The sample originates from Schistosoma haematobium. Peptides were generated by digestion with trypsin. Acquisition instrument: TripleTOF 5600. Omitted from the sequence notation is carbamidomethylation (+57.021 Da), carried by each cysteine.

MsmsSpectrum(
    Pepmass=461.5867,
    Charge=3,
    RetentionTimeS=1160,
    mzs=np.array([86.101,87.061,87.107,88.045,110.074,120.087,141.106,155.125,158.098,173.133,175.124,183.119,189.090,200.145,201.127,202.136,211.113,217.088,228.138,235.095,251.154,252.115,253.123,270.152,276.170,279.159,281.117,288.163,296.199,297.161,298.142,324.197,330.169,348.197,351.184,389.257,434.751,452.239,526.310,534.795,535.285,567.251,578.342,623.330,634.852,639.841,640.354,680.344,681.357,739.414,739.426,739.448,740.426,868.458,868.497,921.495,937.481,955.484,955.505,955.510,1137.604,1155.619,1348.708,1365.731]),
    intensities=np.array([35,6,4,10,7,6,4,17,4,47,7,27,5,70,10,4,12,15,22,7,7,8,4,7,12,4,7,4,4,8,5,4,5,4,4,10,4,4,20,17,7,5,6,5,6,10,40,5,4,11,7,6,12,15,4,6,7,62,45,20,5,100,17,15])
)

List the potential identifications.
NLSISEVNHLTR
Confidence: 0.99

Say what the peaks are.
Imm-H = 110.074, b(2) = 228.138, y(2) = 276.170, b(3)-18 = 297.161, b(3)-17 = 298.142, internal ISE = 330.169, y(3) = 389.257, y(4) = 526.310, y(9)^2+ = 534.795, y(5)-17 = 623.330, y(11)^2+ = 634.852, y(5) = 640.354, y(6) = 739.426, y(7) = 868.458, y(8)-18 = 937.481, y(8) = 955.505, y(10)-18 = 1137.604, y(10) = 1155.619

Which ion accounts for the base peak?
m/z: 1155.619 | Ion: y(10) | Description: the last 10 residues (SISEVNHLTR), charge 1+

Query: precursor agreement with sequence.
m/z calculated: 461.5844. Resulting error: +5.0 ppm.

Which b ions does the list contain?
b2.

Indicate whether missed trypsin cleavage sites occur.
It has none.